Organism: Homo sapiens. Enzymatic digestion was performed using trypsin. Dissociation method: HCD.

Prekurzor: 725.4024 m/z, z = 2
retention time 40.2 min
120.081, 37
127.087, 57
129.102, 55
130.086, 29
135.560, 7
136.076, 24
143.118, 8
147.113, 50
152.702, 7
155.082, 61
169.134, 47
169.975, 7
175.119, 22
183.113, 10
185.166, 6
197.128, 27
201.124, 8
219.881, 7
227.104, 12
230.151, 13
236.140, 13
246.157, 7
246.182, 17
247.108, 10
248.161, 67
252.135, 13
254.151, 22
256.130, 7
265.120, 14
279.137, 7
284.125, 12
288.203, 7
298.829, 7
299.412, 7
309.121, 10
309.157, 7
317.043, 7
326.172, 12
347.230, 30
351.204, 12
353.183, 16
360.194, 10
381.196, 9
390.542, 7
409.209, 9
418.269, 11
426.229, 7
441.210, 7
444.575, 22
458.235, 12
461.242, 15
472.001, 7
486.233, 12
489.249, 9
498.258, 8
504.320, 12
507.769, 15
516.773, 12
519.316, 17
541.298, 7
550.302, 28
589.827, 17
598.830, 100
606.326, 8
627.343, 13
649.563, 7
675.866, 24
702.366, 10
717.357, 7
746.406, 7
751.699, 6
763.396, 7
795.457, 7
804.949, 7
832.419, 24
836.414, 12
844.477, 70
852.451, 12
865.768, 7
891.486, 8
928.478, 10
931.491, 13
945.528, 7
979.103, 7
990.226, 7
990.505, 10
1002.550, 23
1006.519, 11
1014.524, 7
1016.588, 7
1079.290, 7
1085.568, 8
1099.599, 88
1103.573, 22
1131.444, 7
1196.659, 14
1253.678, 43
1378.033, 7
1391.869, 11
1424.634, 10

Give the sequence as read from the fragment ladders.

Neutral precursor mass: 1448.790 Da, from m/z 725.4024 at charge 2+.

y ladder as read from the C-terminus, with water plus a proton (19.018) as the base:
y1 147.113: +128.095 = K
y2 248.161: +101.048 = T
y3 347.230: +99.069 = V
y4 418.269: +71.039 = A
y5 519.316: +101.047 = T
y ion 844.477: +325.161 = unidentified residues
y ion 945.528: +101.051 = T
y ion 1002.550: +57.022 = G
y ion 1099.599: +97.049 = P
y ion 1196.659: +97.060 = P
y ion 1253.678: +57.019 = G
Interval from the last y ion to the full peptide (MH+): 196.12 = a gap that may be P + V (this step gives no order)

Start at 1.007 (a proton) and follow the b series from the N-terminus:
b2 197.128: +196.121 = a gap that may be P + V (this step gives no order)
b3 254.151: +57.023 = G
b4 351.204: +97.053 = P
b ion 606.326: +255.122 = unidentified residues
b ion 832.419: +226.093 = a gap that may be E + P (this step gives no order)
b ion 931.491: +99.072 = V
b ion 1103.573: +172.082 = a gap that may be A + T (this step gives no order)
From: last b ion; to: whole peptide (MH+ - H2O); difference: 328.21 = unidentified residues

Result: <gap 196.121>GPPGT<gap 226.093>VTAVTK, incomplete where a mass is shown.

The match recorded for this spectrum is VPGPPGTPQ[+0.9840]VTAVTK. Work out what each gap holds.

196.121: VP, 196.121 by calculation
226.093: PQ[+0.9840], 226.095 by calculation
Calculated mass 1448.787 Da; observed 1448.790 Da.

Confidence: 99%
What each peak is: 598.830 y12++, 1099.599 y11, 844.477 y8, 248.161 y2, 155.082 int(PG), 127.087 int(PG-CO), 129.102 y1-H2O, 147.113 y1, 169.134 a2, 1253.678 y13, 347.230 y3, 130.086 y1-NH3, 550.302 y11++, 197.128 b2, 675.866 y14++, 832.419 b9, 1002.550 y10, 254.151 b3, 1103.573 b12, 589.827 y12-H2O++, 519.316 y5, 353.183 int(PPGT), 1196.659 y12, 627.343 y13++, 931.491 b10, 236.140 b3-H2O, 252.135 int(PGP), 230.151 y2-H2O, 227.104 int(PQ[+0.9840]), 351.204 b4, 326.172 int(PQ[+0.9840]V), 418.269 y4, 183.113 int(VT-H2O), 606.326 b7, 498.258 int(PQ[+0.9840]VTA), 201.124 int(VT), 1085.568 b12-H2O, 256.130 int(PGT), 945.528 y9, 1014.524 b11-H2O, 309.157 int(GPPG), 541.298 y11-H2O++